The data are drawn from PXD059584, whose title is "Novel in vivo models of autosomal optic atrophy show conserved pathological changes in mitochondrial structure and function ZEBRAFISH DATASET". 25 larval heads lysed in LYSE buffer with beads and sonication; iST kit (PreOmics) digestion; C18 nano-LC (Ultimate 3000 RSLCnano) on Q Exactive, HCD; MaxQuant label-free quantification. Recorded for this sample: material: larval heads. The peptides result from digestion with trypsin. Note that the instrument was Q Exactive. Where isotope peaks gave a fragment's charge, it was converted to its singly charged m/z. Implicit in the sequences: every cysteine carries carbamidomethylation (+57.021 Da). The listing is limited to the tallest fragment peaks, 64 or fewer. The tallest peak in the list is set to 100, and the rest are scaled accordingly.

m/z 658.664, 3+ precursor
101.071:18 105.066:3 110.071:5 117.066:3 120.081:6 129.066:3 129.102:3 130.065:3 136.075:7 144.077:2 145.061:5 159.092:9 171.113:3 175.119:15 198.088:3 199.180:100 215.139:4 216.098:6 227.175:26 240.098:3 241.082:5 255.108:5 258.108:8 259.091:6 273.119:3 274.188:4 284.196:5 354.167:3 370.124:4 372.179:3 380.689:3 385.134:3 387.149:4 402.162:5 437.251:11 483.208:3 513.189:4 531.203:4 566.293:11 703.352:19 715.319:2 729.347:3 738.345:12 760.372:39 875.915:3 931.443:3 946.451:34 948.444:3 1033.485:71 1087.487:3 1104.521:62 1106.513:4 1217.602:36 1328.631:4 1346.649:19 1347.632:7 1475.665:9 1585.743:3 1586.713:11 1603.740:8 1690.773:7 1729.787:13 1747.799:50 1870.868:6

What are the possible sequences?
LLGSQEELASWGHEYVR
ID confidence: 99%

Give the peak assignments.
101.071 is imm. Q | 110.071 is imm. H | 117.066 is GS-CO internal | 136.075 is imm. Y | 145.061 is GS internal | 159.092 is imm. W | 171.113 is LG internal | 175.119 is y1 | 198.088 is SQ-H2O internal | 199.180 is a2 | 216.098 is SQ internal | 227.175 is b2 | 240.098 is QE-H2O internal | 241.082 is EE-H2O internal | 255.108 is GSQ-H2O internal | 258.108 is QE internal | 259.091 is EE internal | 273.119 is GSQ internal | 274.188 is y2 | 284.196 is b3 | 372.179 is y6-NH3^2+ | 380.689 is y6^2+ | 387.149 is QEE internal | 402.162 is GSQE internal | 437.251 is y3 | 566.293 is y4 | 703.352 is y5 | 729.347 is y12-H2O^2+ | 738.345 is y12^2+ | 760.372 is y6 | 946.451 is y7 | 1033.485 is y8 | 1087.487 is y9-NH3 | 1104.521 is y9 | 1217.602 is y10 | 1328.631 is y11-H2O | 1346.649 is y11 | 1585.743 is y13-H2O | 1586.713 is y13-NH3 | 1603.740 is y13 | 1690.773 is y14 | 1729.787 is y15-H2O | 1747.799 is y15

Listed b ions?
b2 and b3.

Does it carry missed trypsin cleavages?
No, none.